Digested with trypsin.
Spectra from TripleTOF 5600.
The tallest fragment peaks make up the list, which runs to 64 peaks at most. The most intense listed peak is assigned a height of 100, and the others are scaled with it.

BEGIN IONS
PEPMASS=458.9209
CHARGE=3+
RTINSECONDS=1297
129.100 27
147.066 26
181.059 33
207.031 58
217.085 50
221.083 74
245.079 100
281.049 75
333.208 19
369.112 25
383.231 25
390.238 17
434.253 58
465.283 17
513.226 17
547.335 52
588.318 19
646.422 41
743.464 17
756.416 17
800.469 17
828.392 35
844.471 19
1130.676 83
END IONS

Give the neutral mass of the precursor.
It is 1373.741 Da, since (m/z − 1.00728) × 3 gives that value.

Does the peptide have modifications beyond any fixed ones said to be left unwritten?
No, there is none to report.

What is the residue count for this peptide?
13 amino acid residues.

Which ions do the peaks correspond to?
| m/z | ion |
|---|---|
| 333.21 | y3 |
| 434.25 | y4 |
| 547.34 | y5 |
| 646.42 | y6 |
| 743.46 | y7 |
| 1130.68 | y11 |
| 245.08 | b2 |
| 513.23 | b5-H2O |
| 217.09 | a2 |

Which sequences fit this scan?
DETGKTPVLTSVK
How sure: 99%
Competing matches: nothing close

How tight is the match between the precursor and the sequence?
Against the calculated m/z of 458.9207, the error is +0.5 ppm.